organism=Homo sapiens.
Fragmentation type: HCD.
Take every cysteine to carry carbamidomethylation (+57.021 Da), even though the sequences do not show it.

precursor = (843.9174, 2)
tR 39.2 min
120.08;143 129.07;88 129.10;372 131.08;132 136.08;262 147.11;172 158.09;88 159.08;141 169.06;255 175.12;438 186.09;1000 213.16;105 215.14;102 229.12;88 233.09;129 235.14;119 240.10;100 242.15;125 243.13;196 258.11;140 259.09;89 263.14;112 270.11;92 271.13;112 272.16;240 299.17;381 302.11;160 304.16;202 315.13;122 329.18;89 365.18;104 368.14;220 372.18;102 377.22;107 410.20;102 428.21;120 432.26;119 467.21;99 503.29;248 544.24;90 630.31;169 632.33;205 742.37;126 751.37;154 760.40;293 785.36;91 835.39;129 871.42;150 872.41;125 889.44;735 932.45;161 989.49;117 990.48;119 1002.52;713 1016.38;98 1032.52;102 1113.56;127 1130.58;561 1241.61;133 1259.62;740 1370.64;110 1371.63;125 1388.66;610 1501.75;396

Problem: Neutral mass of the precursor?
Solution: Mass (neutral) 1685.820 Da, computed as (m/z − 1.00728) × 2.

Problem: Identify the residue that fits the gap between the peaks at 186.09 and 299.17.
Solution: The gap amounts to 113.08; the matching residue is leucine or isoleucine (L/I) at residue mass 113.08.

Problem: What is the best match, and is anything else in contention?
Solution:
1. GQLEEQLEQEAKER, 0.99

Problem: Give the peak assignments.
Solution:
175.12: y1
304.16: y2
432.26: y3
503.29: y4
632.33: y5
760.40: y6
889.44: y7
1002.52: y8
1130.58: y9
1259.62: y10
630.31: y10++
1388.66: y11
1501.75: y12
751.37: y12++
186.09: b2
299.17: b3
428.21: b4
871.42: y7-H2O
872.41: y7-NH3
1113.56: y9-NH3
1241.61: y10-H2O
1370.64: y11-H2O
1371.63: y11-NH3
169.06: b2-NH3
410.20: b4-H2O
158.09: a2
215.14: internal-LE-CO
240.10: internal-EQ-H2O
242.15: internal-QL
243.13: internal-LE
258.11: internal-EQ
259.09: internal-EE
329.18: internal-EAK
372.18: internal-LEE

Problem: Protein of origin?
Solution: Myosin-10 (MYH10, P35580), residues 1824 to 1837.